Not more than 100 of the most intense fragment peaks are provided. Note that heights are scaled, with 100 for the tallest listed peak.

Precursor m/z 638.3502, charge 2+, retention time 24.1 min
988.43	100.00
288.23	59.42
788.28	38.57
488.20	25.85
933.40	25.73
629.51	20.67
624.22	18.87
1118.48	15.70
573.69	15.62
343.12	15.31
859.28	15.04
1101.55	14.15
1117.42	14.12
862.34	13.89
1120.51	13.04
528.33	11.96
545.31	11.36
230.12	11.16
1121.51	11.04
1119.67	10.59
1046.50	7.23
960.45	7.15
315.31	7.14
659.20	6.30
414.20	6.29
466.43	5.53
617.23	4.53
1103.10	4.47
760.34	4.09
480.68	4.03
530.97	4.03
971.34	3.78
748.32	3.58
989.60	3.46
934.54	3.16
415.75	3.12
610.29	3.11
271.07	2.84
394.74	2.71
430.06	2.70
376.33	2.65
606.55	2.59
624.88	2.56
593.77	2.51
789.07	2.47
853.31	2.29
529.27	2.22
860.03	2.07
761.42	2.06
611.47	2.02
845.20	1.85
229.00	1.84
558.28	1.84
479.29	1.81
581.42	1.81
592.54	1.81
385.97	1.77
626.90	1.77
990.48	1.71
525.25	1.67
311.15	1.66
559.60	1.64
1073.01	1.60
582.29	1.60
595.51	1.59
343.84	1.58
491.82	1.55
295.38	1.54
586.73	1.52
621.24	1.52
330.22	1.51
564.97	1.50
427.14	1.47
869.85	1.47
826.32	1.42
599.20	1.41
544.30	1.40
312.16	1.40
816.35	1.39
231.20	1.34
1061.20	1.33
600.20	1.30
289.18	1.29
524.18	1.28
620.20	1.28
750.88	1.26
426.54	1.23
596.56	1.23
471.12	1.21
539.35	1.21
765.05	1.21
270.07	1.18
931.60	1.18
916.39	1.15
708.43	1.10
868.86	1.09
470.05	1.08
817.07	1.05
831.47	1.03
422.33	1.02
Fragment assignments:
y2+	288.23
y4+	488.20
y5+	617.23
y6+	748.32
y7+	862.34
y8+	933.40
b1+	343.12
b2+	414.20
b3+	528.33
b4+	659.20
b5+	788.28
b6+	859.28
b7+	988.43
b8+	1101.55
y2-NH3+	271.07
b7-NH3+	971.34
a1+	315.31
a5+	760.34
a7+	960.45
parent-H2O++	629.51
b3+ isotope	529.27
y8+ isotope	934.54
b7+ isotope	989.60
Leading candidate: [+229.1629]-LANMEAEIR
Estimated confidence: high, 99%
Modifications: a TMT 6/10/11-plex tag on the N-terminus
Precursor mass error: +0.2 ppm
Intensity explained: 61%
Bond coverage: 8 of 8
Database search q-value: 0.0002
From protein: Mannose-binding protein A (Mbl1, P39039)
Taxon: Mus musculus
Measured neutral mass: 1274.686 Da
Order not fixed by the main ion series: none

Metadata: In terms of species, the sample is from Mus musculus. Sample details: material: liver; strain: Collaborative Cross inbred strains (mixed); mixed: 10 Collaborative Cross mice of both sexes plus pooled reference channel. Digest: trypsin. Instrument used: Orbitrap Fusion Lumos. Fragmentation used: CID. Low-resolution MS/MS; allow 0.5 m/z on fragment masses.